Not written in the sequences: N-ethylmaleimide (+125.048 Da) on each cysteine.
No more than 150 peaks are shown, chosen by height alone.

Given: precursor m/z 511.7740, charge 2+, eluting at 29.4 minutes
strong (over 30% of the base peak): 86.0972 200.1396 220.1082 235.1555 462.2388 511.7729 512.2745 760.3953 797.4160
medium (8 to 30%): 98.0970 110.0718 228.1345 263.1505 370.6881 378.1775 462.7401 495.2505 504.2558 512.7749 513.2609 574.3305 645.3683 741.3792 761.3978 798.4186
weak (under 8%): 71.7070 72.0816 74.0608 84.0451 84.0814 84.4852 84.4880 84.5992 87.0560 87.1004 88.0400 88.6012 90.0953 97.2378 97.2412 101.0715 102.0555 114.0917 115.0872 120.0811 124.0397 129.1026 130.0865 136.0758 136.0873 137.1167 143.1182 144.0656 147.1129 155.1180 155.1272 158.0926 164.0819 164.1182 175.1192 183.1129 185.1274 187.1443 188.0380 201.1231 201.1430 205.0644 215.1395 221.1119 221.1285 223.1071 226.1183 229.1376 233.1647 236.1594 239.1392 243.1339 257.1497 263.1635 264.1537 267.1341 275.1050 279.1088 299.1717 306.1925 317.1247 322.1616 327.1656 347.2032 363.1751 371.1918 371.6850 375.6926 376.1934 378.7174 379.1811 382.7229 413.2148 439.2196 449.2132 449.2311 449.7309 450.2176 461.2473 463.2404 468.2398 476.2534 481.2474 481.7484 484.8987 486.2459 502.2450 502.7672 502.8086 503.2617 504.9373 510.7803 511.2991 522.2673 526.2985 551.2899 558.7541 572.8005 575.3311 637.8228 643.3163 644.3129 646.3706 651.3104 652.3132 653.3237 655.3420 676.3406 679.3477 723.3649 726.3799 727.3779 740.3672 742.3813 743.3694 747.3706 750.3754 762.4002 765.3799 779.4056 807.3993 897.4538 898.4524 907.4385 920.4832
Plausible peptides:
#1 (+26)-VHDALNATR - 0.85
Mods: an acetaldehyde adduct on the N-terminus; Protein match: Heat shock protein 60A (Hsp60A, O02649); Residues: 417-425; Neutral mass: 1021.533 Da; Order not shown by the fragments: A7-T8
Annotated peaks: 72.0816 immonium V; 74.0608 immonium T; 86.0972 immonium L/I; 87.0560 immonium N; 87.1004 immonium L/I 13C; 88.0400 immonium D; 98.0970 a1; 110.0718 immonium H; 158.0926 y1-17; 175.1192 y1; 185.1274 AL internal; 200.1396 LN-28 internal; 201.1430 LN-28 internal 13C; 228.1345 LN internal; 229.1376 LN internal 13C; 235.1555 a2; 236.1594 a2 13C; 263.1505 b2; 264.1537 b2 13C; 299.1717 ALN internal; 347.2032 y3; 378.1775 b3; 379.1811 b3 13C; 449.2132 b4; 449.2311 y8(2+); 449.7309 y8(2+) 13C; 450.2176 b4 13C; 461.2473 y4; 502.7672 prec-18(2+); 503.2617 prec-17(2+); 511.7729 prec(2+); 512.2745 prec(2+) 13C; 512.7749 prec(2+) 13C2; 574.3305 y5; 575.3311 y5 13C; 645.3683 y6; 646.3706 y6 13C; 676.3406 b6; 743.3694 y7-17; 760.3953 y7; 761.3978 y7 13C; 762.4002 y7 13C2; 897.4538 y8; 898.4524 y8 13C

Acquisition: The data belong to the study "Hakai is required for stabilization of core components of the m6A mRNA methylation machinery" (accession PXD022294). The specimen is from Drosophila melanogaster. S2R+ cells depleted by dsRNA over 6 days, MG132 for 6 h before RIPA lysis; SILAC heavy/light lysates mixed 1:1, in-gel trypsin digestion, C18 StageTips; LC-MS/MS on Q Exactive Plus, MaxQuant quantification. Conditions of this sample: strain: S2R+; material: cells; silac mix: Hakai knockdown (heavy) vs lacZ control knockdown (light), forward. Proteins were subjected to digestion with trypsin. Fragmentation: HCD; instrument: Q Exactive Plus.